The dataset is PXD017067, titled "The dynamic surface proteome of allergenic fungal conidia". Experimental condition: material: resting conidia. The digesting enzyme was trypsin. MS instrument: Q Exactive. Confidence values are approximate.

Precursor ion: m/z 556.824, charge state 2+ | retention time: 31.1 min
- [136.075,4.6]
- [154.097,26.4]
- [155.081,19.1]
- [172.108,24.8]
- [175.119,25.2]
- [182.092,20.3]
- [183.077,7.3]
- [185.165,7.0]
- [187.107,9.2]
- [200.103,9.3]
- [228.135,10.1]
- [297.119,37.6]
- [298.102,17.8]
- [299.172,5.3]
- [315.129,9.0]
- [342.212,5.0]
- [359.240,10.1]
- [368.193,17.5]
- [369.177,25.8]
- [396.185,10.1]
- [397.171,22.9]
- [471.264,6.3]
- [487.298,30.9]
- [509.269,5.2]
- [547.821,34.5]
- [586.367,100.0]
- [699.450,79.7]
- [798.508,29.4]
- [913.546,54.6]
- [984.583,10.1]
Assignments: 172.108 (a2), 175.119 (y1), 182.092 (b2-H2O), 183.077 (b2-NH3), 200.103 (b2), 228.135 (VQ internal), 297.119 (b3-H2O), 298.102 (b3-NH3), 299.172 (VQA internal), 315.129 (b3), 342.212 (y3-NH3), 359.240 (y3), 396.185 (b4-H2O), 397.171 (b4-NH3), 487.298 (y4), 509.269 (b5-H2O), 547.821 (p-H2O++), 586.367 (y5), 699.450 (y6), 913.546 (y8), 984.583 (y9)
Interpretation: QADVIVQAIR
Reliability: 0.99
Other possibilities: n/a
Modifications: none; Chemical formula: C48H85N15O15; Cleavages seen: 8 of 9; Protein: adenosine deaminase (AFUA_3G15090, Q4WZ26); Protein positions: 66-75